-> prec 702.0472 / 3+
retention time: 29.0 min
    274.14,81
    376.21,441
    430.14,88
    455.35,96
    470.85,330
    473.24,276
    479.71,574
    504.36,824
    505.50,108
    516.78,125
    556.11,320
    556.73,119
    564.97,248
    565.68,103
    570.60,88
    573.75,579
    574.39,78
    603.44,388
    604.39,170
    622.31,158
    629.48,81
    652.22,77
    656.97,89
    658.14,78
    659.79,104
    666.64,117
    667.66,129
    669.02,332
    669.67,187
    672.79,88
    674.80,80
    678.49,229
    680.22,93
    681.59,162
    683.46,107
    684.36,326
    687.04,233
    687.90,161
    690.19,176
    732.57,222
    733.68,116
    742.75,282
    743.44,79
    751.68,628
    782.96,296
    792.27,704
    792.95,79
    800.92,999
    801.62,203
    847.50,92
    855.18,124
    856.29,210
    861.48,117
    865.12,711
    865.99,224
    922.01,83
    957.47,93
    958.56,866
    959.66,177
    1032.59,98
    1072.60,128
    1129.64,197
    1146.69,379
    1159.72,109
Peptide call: SK[+229.1629]APASSSSNPEEVQK[+229.1629]
Posterior probability: 99%
Modifications: a TMT 6/10/11-plex tag on K2 and a TMT 6/10/11-plex tag on K16 | Chemical formula: C83[13C]8H152N22[15N]2O32 | Protein match: Kanadaptin (SLC4A1AP, Q9BWU0) | Protein positions: 33-48 | Residues whose order the peaks leave open: S1-A5
Matched peaks:
y1 376.21
y2 504.36
y3 603.44
y4 732.57
y5 861.48
y6 958.56
y6++ 479.71
y7 1072.60
y8 1159.72
y10++ 667.66
b5 684.36
b8++ 473.24
b9 1032.59
b9++ 516.78
b10 1146.69
b10++ 573.75
b11++ 622.31
b12++ 687.04
b13++ 751.68
b14++ 800.92
b15++ 865.12
b10-H2O++ 564.97
a6 743.44
y2 isotope 505.50
y3 isotope 604.39
y4 isotope 733.68
y6 isotope 959.66

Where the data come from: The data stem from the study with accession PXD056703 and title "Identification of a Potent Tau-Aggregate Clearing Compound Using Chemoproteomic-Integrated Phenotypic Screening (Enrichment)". The sample derives from Homo sapiens. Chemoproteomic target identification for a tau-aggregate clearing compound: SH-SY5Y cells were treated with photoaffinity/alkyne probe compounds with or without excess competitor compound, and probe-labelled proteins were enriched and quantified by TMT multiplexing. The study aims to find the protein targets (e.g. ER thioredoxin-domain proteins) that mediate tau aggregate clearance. Experimental condition: strain: SH-SY5Y; material: cell lysate; extract: streptavidin enrichment of probe-labelled proteins. The digesting enzyme was trypsin. Instrument: Orbitrap Fusion Lumos (fragmentation by CID). Low-resolution MS/MS; allow 0.5 m/z on fragment masses.